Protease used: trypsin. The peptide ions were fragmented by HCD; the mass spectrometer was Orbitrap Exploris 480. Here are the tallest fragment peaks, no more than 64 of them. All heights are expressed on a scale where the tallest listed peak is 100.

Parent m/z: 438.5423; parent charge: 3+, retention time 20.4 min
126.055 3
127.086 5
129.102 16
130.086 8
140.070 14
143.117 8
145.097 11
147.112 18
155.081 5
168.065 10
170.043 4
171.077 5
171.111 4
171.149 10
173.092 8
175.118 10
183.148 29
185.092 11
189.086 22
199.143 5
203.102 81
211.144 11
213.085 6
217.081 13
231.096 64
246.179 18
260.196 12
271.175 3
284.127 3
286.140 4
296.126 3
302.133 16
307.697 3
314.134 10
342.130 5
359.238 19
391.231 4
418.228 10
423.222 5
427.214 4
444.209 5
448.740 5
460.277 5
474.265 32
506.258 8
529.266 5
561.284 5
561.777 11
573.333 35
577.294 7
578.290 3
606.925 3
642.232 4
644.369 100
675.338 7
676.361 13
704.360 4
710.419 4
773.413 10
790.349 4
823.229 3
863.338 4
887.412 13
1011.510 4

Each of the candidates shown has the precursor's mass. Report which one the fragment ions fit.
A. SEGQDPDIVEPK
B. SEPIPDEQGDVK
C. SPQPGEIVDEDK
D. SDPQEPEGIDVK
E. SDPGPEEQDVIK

Result: B, SEPIPDEQGDVK.

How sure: 90%
Fragment assignments:
m/z 189.086: a2
m/z 147.112: y1
m/z 246.179: y2
m/z 129.102: y1-18
m/z 217.081: b2
m/z 887.412: y8
m/z 314.134: b3
m/z 418.228: y4
m/z 506.258: b5-18
m/z 130.086: y1-17
m/z 675.338: y6
m/z 529.266: y5-17
m/z 444.209: y8^2+
m/z 286.140: a3
m/z 427.214: b4
m/z 790.349: y7
m/z 296.126: b3-18